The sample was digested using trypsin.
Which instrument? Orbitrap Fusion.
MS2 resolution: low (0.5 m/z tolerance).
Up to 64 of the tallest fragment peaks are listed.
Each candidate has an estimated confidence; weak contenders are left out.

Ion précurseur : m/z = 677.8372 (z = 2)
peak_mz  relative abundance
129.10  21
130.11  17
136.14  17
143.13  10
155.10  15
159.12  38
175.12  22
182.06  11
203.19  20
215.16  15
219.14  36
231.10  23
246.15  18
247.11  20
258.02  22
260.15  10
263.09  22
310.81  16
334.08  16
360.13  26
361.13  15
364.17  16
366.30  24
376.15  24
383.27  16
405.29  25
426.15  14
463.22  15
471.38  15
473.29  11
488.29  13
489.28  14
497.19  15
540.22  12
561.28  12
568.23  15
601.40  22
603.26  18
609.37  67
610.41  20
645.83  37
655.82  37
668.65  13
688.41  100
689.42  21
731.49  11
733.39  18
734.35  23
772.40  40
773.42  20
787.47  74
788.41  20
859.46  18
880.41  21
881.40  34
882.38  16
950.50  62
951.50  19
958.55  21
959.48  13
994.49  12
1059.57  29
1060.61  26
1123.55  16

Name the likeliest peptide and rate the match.
AADM(+15.99)YVSLELAR
Confidence: secure

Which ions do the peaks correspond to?
136.14 (Y immonium); 143.13 (b2); 175.12 (y1); 246.15 (y2); 258.02 (b3); 405.29 (b4); 488.29 (y4); 540.22 (a5); 568.23 (b5); 601.40 (y5); 688.41 (y6); 689.42 (y6 isotope); 787.47 (y7); 788.41 (y7 isotope); 950.50 (y8); 951.50 (y8 isotope)